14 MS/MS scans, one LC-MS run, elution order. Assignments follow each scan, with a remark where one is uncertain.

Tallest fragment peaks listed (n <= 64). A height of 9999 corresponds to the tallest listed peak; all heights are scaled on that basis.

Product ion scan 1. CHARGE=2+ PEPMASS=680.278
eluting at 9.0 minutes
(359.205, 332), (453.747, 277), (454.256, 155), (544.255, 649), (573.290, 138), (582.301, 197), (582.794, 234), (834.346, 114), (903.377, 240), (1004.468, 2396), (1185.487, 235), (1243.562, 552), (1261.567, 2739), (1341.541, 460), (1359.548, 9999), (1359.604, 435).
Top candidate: SST(+79.97)PPRQS(+79.97)PSR
Match probability: 90%
Alternatives: none close
Modified residues: phosphorylation on T3 and phosphorylation on S8 | Bond coverage: 4 of 10 | From protein: Serine/arginine repetitive matrix protein 2 (SRRM2, Q9UQ35) | Protein positions: 901-911 | Organism: Homo sapiens | Precursor neutral mass: 1358.541 Da
What each peak is:
y3	359.205
y8	1004.468
y9	1185.487
b7	834.346
y8-H3PO4++	453.747
y9-H3PO4++	544.255
b8-H3PO4	903.377
parent	1359.548

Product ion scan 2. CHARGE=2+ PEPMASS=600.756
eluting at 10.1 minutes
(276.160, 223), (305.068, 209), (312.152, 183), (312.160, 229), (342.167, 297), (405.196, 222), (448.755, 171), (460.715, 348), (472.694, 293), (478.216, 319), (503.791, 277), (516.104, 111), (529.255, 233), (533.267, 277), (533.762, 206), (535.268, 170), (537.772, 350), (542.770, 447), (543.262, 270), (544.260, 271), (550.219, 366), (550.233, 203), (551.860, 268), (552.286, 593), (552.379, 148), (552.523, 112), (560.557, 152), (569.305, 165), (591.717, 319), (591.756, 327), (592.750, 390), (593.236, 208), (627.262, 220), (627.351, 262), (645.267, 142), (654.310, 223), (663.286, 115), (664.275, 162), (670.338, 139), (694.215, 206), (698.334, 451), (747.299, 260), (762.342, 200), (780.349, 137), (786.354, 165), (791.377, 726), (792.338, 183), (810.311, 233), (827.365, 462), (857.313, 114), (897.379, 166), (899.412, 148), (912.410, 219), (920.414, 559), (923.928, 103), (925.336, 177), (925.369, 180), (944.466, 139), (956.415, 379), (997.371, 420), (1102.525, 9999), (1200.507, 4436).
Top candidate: S(+79.97)IEKEEEEK
Match probability: 90%
Alternatives: none close
Modified residues: phosphorylation on S1 | Bond coverage: 5 of 8 | From protein: Cytoskeleton-associated protein 2-like (CKAP2L, Q8IYA6) | Protein positions: 503-511 | Organism: Homo sapiens | Precursor neutral mass: 1199.497 Da
What each peak is:
y2	276.160
y3	405.196
y5	663.286
y6	791.377
y7	920.414
y7++	460.715
b7	925.369
y5-H2O	645.267
b3-H3PO4	312.152
b6-H3PO4	698.334
b7-H3PO4	827.365
b8-H3PO4	956.415
parent-H2O++	591.756
parent	1200.507

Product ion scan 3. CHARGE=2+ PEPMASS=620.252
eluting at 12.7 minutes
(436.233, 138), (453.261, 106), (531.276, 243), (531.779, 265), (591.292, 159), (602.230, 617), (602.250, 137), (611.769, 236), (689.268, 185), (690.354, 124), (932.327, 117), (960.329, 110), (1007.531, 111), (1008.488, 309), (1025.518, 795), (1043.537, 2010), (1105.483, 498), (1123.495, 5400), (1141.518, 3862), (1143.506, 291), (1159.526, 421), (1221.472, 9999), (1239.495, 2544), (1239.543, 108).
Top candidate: QRS(+79.97)VSPYS(+79.97)R
Match probability: 80%
Alternatives: none close
Precursor neutral mass: 1238.489 Da
What each peak is:
y4	602.230
y5	689.268
y5-H3PO4	591.292
y6-H3PO4	690.354
b4-H3PO4	453.261
parent	1239.495

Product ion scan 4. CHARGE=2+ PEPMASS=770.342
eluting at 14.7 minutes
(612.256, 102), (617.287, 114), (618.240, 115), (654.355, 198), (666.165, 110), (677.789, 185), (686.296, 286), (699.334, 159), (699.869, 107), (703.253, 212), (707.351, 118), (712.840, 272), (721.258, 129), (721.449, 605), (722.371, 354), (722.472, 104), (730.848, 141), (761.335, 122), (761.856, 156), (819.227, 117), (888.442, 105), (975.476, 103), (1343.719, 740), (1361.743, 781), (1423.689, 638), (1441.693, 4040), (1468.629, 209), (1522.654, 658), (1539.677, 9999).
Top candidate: APQT(+79.97)SSS(+79.97)PPPVRR
Match probability: 45%
Alternatives: APQTS(+79.97)SS(+79.97)PPPVRR, probability 35%; APQTSS(+79.97)S(+79.97)PPPVRR, probability 5%
From protein: Serine/arginine repetitive matrix protein 1 (SRRM1, Q8IYB3) | Protein positions: 690-702 | Organism: Homo sapiens | Precursor neutral mass: 1538.669 Da
What each peak is (top candidate):
y6	721.449
y7	888.442
y8	975.476
y11++	686.296
y12	1468.629
b7	819.227
y11-NH3++	677.789
b7-H3PO4	721.258
parent-H2O++	761.335
parent	1539.677

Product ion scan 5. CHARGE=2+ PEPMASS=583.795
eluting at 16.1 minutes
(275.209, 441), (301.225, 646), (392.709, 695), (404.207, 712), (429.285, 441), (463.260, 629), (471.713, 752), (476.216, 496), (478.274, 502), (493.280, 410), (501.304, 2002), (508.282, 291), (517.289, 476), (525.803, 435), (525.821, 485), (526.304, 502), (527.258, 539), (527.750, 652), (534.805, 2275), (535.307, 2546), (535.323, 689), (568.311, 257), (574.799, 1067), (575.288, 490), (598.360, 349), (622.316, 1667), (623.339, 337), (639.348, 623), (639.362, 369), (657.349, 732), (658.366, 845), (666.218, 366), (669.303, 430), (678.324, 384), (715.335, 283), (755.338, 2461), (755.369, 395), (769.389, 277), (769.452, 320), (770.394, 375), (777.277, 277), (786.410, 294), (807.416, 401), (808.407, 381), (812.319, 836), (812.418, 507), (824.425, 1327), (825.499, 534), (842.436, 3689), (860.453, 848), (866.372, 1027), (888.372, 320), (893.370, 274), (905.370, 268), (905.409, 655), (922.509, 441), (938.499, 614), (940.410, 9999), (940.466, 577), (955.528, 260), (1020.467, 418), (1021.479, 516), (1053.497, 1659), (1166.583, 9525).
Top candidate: ILGQSS(+79.97)PEKK
Match probability: 85%
Alternatives: ILGQS(+79.97)SPEKK, probability 15%
Modified residues: phosphorylation on S6 | Bond coverage: 6 of 9 | From protein: AT-rich interactive domain-containing protein 4A (ARID4A, P29374) | Protein positions: 859-868 | Organism: Homo sapiens | Precursor neutral mass: 1165.575 Da
What each peak is (top candidate):
y2	275.209
y4	501.304
y6	755.338
y8	940.410
y9	1053.497
y9++	527.258
b9	1020.467
y6-H3PO4	657.349
y7-NH3	866.372
y8-H3PO4	842.436
y9-H3PO4	955.528
b6-H3PO4	568.311
b9-H3PO4	922.509
parent-H3PO4++	534.805
parent-H2O++	574.799
parent-NH3++	575.288
parent	1166.583
parent-H3PO4++ M+1	535.307
b9 M+1	1021.479

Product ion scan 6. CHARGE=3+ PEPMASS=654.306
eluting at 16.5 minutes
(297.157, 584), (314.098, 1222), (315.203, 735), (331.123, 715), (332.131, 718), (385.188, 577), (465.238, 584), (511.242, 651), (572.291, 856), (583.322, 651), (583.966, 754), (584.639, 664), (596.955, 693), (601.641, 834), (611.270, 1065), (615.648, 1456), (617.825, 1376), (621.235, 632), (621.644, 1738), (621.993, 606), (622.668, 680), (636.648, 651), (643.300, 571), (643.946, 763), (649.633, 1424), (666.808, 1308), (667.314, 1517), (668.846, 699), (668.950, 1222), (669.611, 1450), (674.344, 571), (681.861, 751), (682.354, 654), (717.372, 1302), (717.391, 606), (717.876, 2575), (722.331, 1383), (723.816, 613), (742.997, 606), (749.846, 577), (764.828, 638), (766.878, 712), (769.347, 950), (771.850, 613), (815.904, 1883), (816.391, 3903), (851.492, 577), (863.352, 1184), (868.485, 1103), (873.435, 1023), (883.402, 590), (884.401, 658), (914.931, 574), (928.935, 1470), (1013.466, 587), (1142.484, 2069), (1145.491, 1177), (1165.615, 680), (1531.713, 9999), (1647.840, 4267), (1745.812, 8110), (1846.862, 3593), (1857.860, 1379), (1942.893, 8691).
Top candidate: NTDVAQS(+79.97)PEAPKQEAPAK
Match probability: 99%
Alternatives: none close
Modified residues: phosphorylation on S7 | Bond coverage: 9 of 17 | From protein: Ribosome-binding protein 1 (RRBP1, Q9P2E9) | Protein positions: 609-626 | Organism: Homo sapiens | Precursor neutral mass: 1959.896 Da
What each peak is:
y3	315.203
y8	868.485
y11	1165.615
y11++	583.322
y12++	666.808
y14	1531.713
y15++	815.904
y16	1745.812
y17	1846.862
b3	331.123
b13++	723.816
y12-H3PO4++	617.825
y13-H3PO4++	681.861
y13-NH3++	722.331
y14-H3PO4++	717.372
y16-H3PO4	1647.840
y17-H2O++	914.931
b3-NH3	314.098
b6-H2O	611.270
parent-H3PO4+++	621.644
y12++ M+1	667.314

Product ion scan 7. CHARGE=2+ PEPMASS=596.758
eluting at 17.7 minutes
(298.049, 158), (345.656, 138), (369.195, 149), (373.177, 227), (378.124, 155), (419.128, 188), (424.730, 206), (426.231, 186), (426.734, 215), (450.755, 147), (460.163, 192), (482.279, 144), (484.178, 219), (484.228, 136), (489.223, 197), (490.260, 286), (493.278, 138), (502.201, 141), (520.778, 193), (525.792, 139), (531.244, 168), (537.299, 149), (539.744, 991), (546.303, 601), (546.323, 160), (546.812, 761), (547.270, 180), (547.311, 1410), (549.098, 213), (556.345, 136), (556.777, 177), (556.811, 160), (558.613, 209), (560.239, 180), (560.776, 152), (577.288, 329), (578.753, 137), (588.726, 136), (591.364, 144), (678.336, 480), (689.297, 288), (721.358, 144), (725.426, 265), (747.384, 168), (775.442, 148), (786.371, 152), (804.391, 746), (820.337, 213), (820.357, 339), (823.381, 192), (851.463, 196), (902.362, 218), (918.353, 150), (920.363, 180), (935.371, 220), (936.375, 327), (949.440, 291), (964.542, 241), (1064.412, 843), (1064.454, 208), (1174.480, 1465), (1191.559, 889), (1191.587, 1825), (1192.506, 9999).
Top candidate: KEDMTY(+79.97)AVR
Match probability: 90%
Alternatives: none close
Modified residues: phosphorylation on Y6 | Bond coverage: 5 of 8 | From protein: Serine/arginine-rich splicing factor 1 (SRSF1, Q07955) | Protein positions: 165-173 | Organism: Homo sapiens | Precursor neutral mass: 1191.501 Da
What each peak is:
y5	689.297
y6	820.337
y7	935.371
y8	1064.412
b3	373.177
b7++	460.163
y7-NH3	918.353
parent	1192.506

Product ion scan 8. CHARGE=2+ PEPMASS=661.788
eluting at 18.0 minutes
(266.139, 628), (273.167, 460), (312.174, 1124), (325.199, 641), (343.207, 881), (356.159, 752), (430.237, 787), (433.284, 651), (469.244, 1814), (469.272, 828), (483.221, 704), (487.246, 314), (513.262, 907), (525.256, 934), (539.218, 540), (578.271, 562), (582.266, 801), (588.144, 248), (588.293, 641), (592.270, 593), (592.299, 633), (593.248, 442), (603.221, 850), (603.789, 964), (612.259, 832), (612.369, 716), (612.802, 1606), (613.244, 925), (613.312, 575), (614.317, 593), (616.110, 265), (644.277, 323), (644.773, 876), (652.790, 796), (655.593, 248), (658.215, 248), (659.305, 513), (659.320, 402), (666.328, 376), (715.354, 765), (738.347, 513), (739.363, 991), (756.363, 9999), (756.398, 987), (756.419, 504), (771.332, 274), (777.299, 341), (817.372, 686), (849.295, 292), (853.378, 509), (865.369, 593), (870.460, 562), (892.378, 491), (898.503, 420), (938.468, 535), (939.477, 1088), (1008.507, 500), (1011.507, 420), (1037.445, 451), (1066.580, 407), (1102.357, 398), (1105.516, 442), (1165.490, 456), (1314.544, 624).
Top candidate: GTQS(+79.97)IPNDSPAR
Match probability: 95%
Alternatives: none close
Modified residues: phosphorylation on S4 | Bond coverage: 4 of 11 | From protein: Coordinator of PRMT5 and differentiation stimulator (COPRS, Q9NQ92) | Protein positions: 58-69 | Organism: Homo sapiens | Precursor neutral mass: 1321.561 Da
What each peak is:
y3	343.207
y4	430.237
y6	659.305
y7	756.363
y3-H2O	325.199
y7-H2O	738.347
y9-H3PO4	938.468
b4-H3PO4	356.159
b5-H3PO4	469.244
parent-H3PO4++	612.802
parent-H2O++	652.790

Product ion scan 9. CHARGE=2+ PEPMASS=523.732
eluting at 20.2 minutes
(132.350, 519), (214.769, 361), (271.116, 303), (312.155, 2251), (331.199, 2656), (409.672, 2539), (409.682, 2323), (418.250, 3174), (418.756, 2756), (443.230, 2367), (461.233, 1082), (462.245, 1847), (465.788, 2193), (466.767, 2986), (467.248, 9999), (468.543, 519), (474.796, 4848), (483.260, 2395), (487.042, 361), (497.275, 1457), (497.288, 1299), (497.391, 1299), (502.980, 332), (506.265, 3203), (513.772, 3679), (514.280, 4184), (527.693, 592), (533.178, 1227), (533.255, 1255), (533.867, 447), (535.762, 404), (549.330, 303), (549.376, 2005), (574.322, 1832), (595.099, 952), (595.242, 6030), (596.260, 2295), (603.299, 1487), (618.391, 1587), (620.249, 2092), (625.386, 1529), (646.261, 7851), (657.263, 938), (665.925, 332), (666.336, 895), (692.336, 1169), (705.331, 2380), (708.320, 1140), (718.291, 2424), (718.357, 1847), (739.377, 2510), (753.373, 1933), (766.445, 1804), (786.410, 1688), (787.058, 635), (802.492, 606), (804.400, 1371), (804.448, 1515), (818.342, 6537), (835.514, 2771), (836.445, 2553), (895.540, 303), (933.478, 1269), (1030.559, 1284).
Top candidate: EVTAIY(+79.97)DR
Match probability: 90%
Alternatives: none close
Modified residues: phosphorylation on Y6 | Bond coverage: 3 of 7 | From protein: Pre-mRNA-processing factor 39 (PRPF39, Q86UA1) | Protein positions: 224-231 | Organism: Homo sapiens | Precursor neutral mass: 1045.449 Da
What each peak is:
y3	533.178
y4	646.261
y6	818.342
y6++	409.672
b5	514.280
b3-H2O	312.155

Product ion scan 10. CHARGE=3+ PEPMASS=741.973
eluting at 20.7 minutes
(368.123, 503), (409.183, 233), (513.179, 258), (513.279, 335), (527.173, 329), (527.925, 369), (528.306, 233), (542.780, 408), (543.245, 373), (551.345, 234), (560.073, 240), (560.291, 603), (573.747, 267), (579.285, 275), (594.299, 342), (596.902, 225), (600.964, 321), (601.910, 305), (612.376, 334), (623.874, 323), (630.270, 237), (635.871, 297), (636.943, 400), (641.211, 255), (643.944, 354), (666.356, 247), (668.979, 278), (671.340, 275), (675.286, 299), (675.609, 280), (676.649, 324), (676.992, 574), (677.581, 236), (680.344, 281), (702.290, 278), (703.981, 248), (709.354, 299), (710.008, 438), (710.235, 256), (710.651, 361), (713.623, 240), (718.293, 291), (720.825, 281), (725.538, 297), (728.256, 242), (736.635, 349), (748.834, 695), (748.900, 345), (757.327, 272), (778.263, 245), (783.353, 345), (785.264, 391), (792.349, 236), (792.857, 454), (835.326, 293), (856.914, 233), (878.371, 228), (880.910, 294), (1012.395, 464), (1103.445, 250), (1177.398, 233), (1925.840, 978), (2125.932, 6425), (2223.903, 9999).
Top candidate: SLS(+79.97)SGESGPGSPTHSHSLS(+79.97)PR
Match probability: 35%
Alternatives: SLSS(+79.97)GESGPGSPTHSHSLS(+79.97)PR, probability 10%; SLS(+79.97)SGESGPGSPTHSHS(+79.97)LSPR, probability 10%; SLS(+79.97)SGESGPGSPTHS(+79.97)HSLSPR, probability 5%
Precursor neutral mass: 2222.897 Da
What each peak is (top candidate):
y14++	748.834
y15++	792.349
y19++	1012.395
b3	368.123
b6	641.211
b7	728.256
b8	785.264
y11-H3PO4++	594.299
y13-H3PO4++	671.340
y15-H2O++	783.353
y19-H3PO4	1925.840
b6-H3PO4	543.245
b7-H3PO4	630.270
b7-H2O	710.235
parent	2223.903

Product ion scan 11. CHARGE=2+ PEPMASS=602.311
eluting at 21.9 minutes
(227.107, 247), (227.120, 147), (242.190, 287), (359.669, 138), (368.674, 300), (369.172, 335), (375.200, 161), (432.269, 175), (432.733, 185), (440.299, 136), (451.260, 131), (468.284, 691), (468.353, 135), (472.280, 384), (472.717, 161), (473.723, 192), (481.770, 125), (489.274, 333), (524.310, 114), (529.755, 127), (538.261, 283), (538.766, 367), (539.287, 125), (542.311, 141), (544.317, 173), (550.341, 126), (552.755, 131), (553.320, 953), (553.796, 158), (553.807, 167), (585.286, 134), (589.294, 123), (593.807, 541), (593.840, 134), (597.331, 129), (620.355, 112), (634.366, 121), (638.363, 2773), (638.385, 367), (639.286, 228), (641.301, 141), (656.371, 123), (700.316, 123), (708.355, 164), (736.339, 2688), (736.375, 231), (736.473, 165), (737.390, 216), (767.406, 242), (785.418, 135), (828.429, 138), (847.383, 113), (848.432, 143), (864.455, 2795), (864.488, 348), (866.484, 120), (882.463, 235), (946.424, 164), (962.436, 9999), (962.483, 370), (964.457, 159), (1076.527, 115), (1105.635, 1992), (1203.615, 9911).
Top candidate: KIPEPS(+79.97)PVTR
Match probability: 95%
Alternatives: KIPEPSPVT(+79.97)R, probability 5%
Modified residues: phosphorylation on S6 | Bond coverage: 5 of 9 | From protein: Kinesin-like protein KIF21A (KIF21A, Q7Z4S6) | Protein positions: 1234-1243 | Organism: Homo sapiens | Precursor neutral mass: 1202.607 Da
What each peak is (top candidate):
y4	472.280
y5	639.286
y6	736.339
y6++	368.674
y8	962.436
y9++	538.261
b2	242.190
b4	468.284
y6-H3PO4	638.363
y6-H2O++	359.669
y7-H3PO4	767.406
y7-H2O	847.383
y8-H3PO4	864.455
y8-H3PO4++	432.733
y8-H2O++	472.717
y9-H3PO4++	489.274
y9-NH3++	529.755
b4-NH3	451.260
b6-H3PO4	634.366
parent-H3PO4++	553.320
parent-NH3++	593.807
parent	1203.615
y9++ M+1	538.766

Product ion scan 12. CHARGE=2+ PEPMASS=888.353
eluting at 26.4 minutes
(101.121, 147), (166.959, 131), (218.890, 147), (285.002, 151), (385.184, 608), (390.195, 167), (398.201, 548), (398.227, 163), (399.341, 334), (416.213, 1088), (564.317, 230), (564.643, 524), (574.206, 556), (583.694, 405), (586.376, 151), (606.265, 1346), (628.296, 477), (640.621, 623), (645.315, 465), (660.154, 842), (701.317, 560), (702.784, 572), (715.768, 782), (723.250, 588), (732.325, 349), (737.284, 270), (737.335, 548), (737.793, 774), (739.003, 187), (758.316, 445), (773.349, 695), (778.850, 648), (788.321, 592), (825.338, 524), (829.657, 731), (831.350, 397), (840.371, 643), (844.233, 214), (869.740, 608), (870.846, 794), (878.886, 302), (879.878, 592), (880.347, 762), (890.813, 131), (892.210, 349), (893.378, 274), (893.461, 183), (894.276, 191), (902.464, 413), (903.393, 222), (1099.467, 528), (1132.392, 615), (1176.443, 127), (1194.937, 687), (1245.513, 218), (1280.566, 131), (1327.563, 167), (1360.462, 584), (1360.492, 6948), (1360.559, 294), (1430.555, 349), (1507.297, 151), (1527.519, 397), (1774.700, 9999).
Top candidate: NSTLPMEETS(+79.97)PC(+57.02)SSR
Match probability: 70%
Alternatives: NSTLPMEET(+79.97)SPC(+57.02)SSR, probability 15%
From protein: Histone-lysine N-methyltransferase SETD2 (SETD2, Q9BYW2) | Protein positions: 1075-1089 | Organism: Homo sapiens | Precursor neutral mass: 1774.691 Da
What each peak is (top candidate):
y5	606.265
y9	1132.392
y11	1360.492
y12++	737.284
b4	416.213
b7	773.349
b4-H2O	398.201

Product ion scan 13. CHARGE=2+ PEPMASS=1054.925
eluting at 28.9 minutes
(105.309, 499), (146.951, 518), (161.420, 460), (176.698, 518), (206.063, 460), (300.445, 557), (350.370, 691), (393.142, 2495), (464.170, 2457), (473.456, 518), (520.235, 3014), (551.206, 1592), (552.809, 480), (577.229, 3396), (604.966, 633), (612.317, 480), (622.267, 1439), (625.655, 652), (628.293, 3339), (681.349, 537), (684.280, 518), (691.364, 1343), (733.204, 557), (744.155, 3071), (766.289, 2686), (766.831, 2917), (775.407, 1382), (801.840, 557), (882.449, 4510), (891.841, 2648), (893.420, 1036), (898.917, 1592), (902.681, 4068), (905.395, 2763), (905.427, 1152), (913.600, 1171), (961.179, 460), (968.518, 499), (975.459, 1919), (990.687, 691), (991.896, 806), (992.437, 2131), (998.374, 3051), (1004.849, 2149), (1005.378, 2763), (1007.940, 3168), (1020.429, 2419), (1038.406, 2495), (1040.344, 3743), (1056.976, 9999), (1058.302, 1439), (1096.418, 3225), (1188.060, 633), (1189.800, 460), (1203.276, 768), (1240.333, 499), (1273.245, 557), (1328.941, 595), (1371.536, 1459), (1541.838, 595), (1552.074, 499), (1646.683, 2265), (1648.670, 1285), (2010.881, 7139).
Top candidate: DYNASASTIS(+79.97)PPSSMEEDK
Match probability: 45%
Alternatives: DYNASASTISPPSS(+79.97)MEEDK, probability 15%; DYNASAST(+79.97)ISPPSSMEEDK, probability 10%; DYNASASTISPPS(+79.97)SMEEDK, probability 10%
Precursor neutral mass: 2107.835 Da
What each peak is (top candidate):
y4	520.235
b3	393.142
b4	464.170
b5	551.206
b13	1371.536
b9-H2O	905.395
b10-H3PO4	992.437

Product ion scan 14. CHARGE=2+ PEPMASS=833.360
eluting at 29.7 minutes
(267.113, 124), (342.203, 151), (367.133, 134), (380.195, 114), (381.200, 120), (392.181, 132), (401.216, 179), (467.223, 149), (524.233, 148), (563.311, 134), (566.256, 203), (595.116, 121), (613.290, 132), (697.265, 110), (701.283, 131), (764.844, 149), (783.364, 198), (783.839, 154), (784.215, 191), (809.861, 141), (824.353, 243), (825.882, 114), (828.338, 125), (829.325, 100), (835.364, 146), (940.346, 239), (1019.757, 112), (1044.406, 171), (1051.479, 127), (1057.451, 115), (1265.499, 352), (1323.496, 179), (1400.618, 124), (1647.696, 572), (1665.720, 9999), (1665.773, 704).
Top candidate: HELSTEY(+79.97)IPDPER
Match probability: 80%
Alternatives: HELST(+79.97)EYIPDPER, probability 5%
From protein: Protein RRP5 homolog (PDCD11, Q14690) | Protein positions: 572-584 | Organism: Homo sapiens | Precursor neutral mass: 1664.705 Da
What each peak is (top candidate):
y3	401.216
y5	613.290
y12++	764.844
b2	267.113
b3	380.195
b4	467.223
b7	940.346
b10	1265.499
parent-H2O++	824.353
parent	1665.720

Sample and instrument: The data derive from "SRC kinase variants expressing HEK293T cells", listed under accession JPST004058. The sample comes from Homo sapiens. Sample details: strain: HEK293T; material: cell lysate; extract: TiO2 phosphopeptide enrichment. The peptides result from digestion with trypsin.